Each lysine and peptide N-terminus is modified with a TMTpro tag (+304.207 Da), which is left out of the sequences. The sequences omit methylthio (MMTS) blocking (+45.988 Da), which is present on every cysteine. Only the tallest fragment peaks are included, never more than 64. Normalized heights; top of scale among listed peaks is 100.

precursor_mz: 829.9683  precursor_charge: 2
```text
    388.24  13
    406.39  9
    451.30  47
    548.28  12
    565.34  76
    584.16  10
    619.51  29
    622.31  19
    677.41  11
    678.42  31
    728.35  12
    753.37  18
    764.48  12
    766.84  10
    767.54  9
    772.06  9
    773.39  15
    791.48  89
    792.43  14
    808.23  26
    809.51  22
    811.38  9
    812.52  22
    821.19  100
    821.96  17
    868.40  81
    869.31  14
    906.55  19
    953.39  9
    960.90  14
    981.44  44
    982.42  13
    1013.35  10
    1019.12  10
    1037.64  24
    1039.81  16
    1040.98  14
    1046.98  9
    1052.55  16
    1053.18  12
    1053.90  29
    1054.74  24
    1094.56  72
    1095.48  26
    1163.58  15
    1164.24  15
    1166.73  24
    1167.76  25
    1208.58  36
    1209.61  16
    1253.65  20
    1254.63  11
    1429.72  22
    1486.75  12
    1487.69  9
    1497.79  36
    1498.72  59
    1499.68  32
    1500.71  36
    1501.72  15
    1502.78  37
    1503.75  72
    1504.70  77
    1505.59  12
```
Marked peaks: 451.30 is y1 +K, 565.34 is y2 +N, 678.42 is y3 +I, 791.48 is y4 +L, 906.55 is y5 +D, 1037.64 is y6 +M, 1166.73 is y7 +E, 1253.65 is y8 +S, 406.39 is b1 +T, 622.31 is b3 +SE, 753.37 is b4 +M, 868.40 is b5 +D, 981.44 is b6 +L, 1094.56 is b7 +I, 1208.58 is b8 +N, 548.28 is y2-NH3, 821.19 is precursor-H2O 2+, 792.43 is y4 M+1, 869.31 is b5 M+1, 982.42 is b6 M+1, 1095.48 is b7 M+1, 1209.61 is b8 M+1, 1254.63 is y8 M+1
Interpretation: TSEMDLINK, probability 0.99
Modified residues: only the fixed ones; Calculated monoisotopic mass: 1657.9206 Da; Backbone bonds with an ion: 8 of 8; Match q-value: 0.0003; Source protein: Chromodomain-helicase-DNA-binding protein 6 (CHD6, Q8TD26); Taxon: Homo sapiens; Observed mass: 1657.922 Da

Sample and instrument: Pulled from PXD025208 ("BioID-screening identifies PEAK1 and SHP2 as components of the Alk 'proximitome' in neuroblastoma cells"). Species of origin: Homo sapiens. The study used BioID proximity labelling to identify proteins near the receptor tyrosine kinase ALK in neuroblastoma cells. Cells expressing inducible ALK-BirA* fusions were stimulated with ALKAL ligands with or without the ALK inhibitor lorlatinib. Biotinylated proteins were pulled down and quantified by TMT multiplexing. Sample conditions: strain: neuroblastoma cell line expressing inducible ALK-BirA*; material: cells; extract: streptavidin pull-down of biotinylated proteins. Enzymatic digestion was performed using trypsin. These are CID spectra acquired on Orbitrap Fusion Lumos. MS2 resolution: low (0.5 m/z tolerance).